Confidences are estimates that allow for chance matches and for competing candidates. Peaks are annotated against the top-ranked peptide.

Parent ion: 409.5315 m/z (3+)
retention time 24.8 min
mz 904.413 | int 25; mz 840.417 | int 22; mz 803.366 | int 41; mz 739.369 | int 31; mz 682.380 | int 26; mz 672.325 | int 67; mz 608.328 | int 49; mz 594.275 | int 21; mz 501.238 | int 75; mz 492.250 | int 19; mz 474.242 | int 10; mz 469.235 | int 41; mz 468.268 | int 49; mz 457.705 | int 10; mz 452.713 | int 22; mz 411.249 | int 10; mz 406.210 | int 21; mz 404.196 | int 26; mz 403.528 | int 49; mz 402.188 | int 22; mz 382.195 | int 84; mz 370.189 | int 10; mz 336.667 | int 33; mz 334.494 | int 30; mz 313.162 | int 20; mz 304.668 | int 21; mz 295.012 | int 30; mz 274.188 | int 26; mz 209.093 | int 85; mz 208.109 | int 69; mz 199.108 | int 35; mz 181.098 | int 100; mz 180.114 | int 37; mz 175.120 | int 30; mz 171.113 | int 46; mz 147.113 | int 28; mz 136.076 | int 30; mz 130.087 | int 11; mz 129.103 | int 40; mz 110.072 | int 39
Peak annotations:
110.072	H immonium
171.113	internal PT-CO
175.120	y1
181.098	internal PT-H2O
199.108	internal PT
208.109	b2-H2O
209.093	b2-NH3
274.188	y2
304.668	y6-CH4SO 2+
334.494	y9 3+
336.667	y6 2+
370.189	y7-CH4SO 2+
402.188	y7 2+
403.528	precursor-H2O 3+
406.210	b4-H2O
411.249	y3
452.713	y8 2+
468.268	y4
501.238	y9 2+
594.275	b6-H2O
608.328	y6-CH4SO
672.325	y6
739.369	y7-CH4SO
803.366	y7
840.417	y8-CH4SO
904.413	y8
Proposed sequence: QPPTMGM(+15.99)GHVR
Match confidence: 0.99
Molecular formula: C50H83N17O15S2 | Theoretical neutral mass: 1225.5696 Da | Precursor error: +2.5 ppm | Matched intensity: 71% | Backbone bonds with an ion: 8 of 10 | Protein: Protein cordon-bleu (COBL, O75128) | Measured neutral mass: 1225.573 Da | Order taken from the database: Q1-P2, G6-M7

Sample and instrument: Species: Homo sapiens. Method used for fragmentation: HCD.